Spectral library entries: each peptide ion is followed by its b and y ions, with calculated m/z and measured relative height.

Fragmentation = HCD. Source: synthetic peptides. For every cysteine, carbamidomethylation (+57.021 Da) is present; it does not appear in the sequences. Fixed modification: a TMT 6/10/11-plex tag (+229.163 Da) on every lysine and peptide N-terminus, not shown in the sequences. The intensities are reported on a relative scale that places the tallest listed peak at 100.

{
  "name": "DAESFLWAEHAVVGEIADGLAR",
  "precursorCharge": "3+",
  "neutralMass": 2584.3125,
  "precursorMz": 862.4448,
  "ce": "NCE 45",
  "peak_list": [[175.119, 42, "y1+"], [246.156, 4, "y2+"], [345.197, 19, "b1+"], [416.262, 100, "y4+"], [531.289, 5, "y5+"], [545.277, 40, "b3+"], [602.326, 5, "y6+"], [632.309, 77, "b4+"], [708.343, 4, "b10++"], [715.410, 13, "y7+"], [779.377, 98, "b5+"], [793.396, 3, "b12++"], [892.461, 94, "b6+"], [901.474, 15, "y9+"], [1000.542, 15, "y10+"], [1078.541, 19, "b7+"], [1099.611, 11, "y11+"], [1149.578, 14, "b8+"], [1170.648, 11, "y12+"], [1278.620, 14, "b9+"], [1307.707, 4, "y13+"]]
}

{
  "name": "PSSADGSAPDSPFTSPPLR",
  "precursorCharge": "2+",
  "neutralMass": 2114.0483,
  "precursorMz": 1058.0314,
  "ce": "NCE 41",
  "peak_list": [[175.119, 31, "y1+"], [385.256, 6, "y3+"], [414.255, 19, "b2+"], [482.309, 67, "y4+"], [501.287, 28, "b3+"], [569.341, 17, "y5+"], [572.324, 15, "b4+"], [670.388, 5, "y6+"], [686.349, 3, "y13++"], [687.351, 57, "b5+"], [744.373, 14, "b6+"], [831.405, 37, "b7+"], [902.442, 33, "b8+"], [914.509, 16, "y8+"], [1001.541, 100, "y9+"], [1114.521, 15, "b10+"], [1201.553, 7, "b11+"], [1213.621, 9, "y11+"], [1428.712, 15, "y14+"]]
}

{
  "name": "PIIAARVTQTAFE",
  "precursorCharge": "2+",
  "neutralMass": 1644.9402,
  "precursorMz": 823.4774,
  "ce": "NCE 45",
  "peak_list": [[148.060, 16, "y1+"], [295.129, 35, "y2+"], [327.223, 15, "b1+"], [426.287, 15, "b6++"], [440.307, 100, "b2+"], [553.391, 96, "b3+"], [590.374, 7, "b9++"], [624.428, 77, "b4+"], [640.898, 7, "b10++"], [676.417, 10, "b11++"], [695.465, 41, "b5+"], [1022.527, 5, "y9+"], [1051.682, 5, "b8+"], [1093.564, 11, "y10+"], [1206.648, 9, "y11+"]]
}

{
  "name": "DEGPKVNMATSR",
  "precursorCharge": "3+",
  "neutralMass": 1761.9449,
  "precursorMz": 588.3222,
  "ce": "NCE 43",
  "peak_list": [[175.119, 94, "y1+"], [262.151, 21, "y2+"], [283.142, 9, "y5++"], [345.197, 100, "b1+"], [363.199, 10, "y3+"], [434.236, 20, "y4+"], [474.240, 62, "b2+"], [493.290, 72, "b5++"], [531.261, 68, "b3+"], [542.824, 14, "b6++"], [565.276, 18, "y5+"], [568.326, 5, "y8++"], [599.845, 42, "b7++"], [616.853, 2, "y9++"], [628.314, 8, "b4+"], [665.365, 5, "b8++"], [679.319, 18, "y6+"], [700.884, 3, "b9++"], [709.885, 3, "y11++"], [778.388, 16, "y7+"]]
}

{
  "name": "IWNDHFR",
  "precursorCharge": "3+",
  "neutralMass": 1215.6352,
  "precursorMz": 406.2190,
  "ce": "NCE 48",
  "peak_list": [[175.119, 100, "y1+"], [230.127, 11, "y3++"], [322.187, 85, "y2+"], [343.254, 77, "b1+"], [459.246, 24, "y3+"], [529.334, 6, "b2+"], [574.273, 1, "y4+"], [643.377, 2, "b3+"]]
}